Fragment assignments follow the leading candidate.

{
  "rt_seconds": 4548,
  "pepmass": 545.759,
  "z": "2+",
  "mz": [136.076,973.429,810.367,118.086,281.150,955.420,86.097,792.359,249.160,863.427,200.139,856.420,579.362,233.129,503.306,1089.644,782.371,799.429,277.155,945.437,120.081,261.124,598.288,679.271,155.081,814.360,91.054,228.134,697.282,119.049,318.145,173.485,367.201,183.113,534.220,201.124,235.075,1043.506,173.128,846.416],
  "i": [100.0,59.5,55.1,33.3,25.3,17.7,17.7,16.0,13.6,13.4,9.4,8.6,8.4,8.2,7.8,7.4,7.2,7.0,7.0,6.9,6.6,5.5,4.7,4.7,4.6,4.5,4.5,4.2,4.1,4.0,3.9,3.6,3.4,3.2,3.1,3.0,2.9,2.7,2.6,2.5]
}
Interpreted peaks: 86.097 L/I immonium, 118.086 y(1), 136.076 Y immonium, 155.081 internal-GP, 173.128 internal-LS-CO, 183.113 internal-LS-H2O, 201.124 internal-LS, 233.129 internal-PY-CO, 249.160 a(2), 261.124 internal-PY, 277.155 b(2), 281.150 y(2), 318.145 internal-GPY, 598.288 y(5), 782.371 a(7), 792.359 b(7)-H2O, 810.367 b(7), 814.360 y(7), 945.437 a(8), 955.420 b(8)-H2O, 973.429 b(8)
Peptide: YLSEGPYYV
Certainty: 0.99
PTMs: none; Chemical formula: C53H71N9O16; Calculated mass: 1089.5019 Da; Intensity explained: 79%; Backbone bonds with an ion: 4 of 8; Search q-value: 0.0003; Protein: 26S proteasome non-ATPase regulatory subunit 5 (PSMD5, Q16401); Location: 484-492; Organism: Homo sapiens; Residues whose order the peaks leave open: Y1-L2, S3-E4, G5-Y7

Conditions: This one is from Homo sapiens. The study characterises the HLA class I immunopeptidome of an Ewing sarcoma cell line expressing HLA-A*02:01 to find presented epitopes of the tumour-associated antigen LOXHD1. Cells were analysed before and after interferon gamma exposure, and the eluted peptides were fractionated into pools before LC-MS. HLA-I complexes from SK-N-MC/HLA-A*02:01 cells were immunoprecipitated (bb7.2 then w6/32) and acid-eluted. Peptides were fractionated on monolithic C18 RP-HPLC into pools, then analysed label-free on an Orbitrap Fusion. Recorded for this sample: run type: fraction series; strain: SK-N-MC expressing HLA-A*02:01; material: cells; health: Ewing sarcoma; treatment: untreated; extract: HLA class I peptides (bb7.2 immunoprecipitation); fraction: 1. No protease step here; the peptides were measured undigested. Analysis was carried out on Orbitrap Fusion.